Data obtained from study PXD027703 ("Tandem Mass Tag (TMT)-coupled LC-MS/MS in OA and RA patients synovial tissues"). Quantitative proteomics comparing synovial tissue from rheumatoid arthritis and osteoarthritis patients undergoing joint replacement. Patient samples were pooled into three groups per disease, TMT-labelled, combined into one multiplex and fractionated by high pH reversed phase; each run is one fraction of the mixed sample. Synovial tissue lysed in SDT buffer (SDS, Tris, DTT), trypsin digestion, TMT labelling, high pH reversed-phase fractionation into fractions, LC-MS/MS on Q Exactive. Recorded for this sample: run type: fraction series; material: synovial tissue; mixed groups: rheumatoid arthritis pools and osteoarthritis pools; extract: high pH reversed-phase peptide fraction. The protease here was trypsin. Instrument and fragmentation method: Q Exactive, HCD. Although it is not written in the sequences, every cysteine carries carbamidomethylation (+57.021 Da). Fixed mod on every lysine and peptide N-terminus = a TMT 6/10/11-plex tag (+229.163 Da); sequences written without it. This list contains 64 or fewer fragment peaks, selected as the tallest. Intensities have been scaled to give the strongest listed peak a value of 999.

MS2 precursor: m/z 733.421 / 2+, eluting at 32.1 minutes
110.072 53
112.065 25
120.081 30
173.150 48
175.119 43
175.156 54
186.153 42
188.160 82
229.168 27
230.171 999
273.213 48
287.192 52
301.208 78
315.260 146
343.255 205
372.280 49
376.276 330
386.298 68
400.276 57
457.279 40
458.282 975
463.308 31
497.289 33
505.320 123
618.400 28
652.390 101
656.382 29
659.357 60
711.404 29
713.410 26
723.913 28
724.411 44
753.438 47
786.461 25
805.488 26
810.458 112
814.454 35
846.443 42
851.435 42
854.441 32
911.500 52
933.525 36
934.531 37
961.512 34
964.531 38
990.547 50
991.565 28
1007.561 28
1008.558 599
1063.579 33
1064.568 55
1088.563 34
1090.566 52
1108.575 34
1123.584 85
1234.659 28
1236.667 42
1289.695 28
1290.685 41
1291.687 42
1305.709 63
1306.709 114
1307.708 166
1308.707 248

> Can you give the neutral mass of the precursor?
From (m/z − 1.00728) × 2 we get 1464.827 Da.

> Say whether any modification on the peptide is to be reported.
The answer is no.

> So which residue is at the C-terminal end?
Residue: lysine (K).

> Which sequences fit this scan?
LDPTGTFEK
Reliability: 99%
Also possible: none

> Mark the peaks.
376.28 -> y1 +K, 505.32 -> y2 +E, 652.39 -> y3 +F, 753.44 -> y4 +T, 810.46 -> y5 +G, 911.50 -> y6 +T, 1008.56 -> y7 +P, 1123.58 -> y8 +D, 343.26 -> b1 +L, 458.28 -> b2 +D, 656.38 -> b4 +PT, 713.41 -> b5 +G, 814.45 -> b6 +T, 961.51 -> b7 +F, 1090.57 -> b8 +E, 990.55 -> y7-H2O, 315.26 -> a1, 786.46 -> a6, 933.53 -> a7, 724.41 -> prec-H2O^2, 120.08 -> imm F, 230.17 -> cleaved tag, 934.53 -> a7+i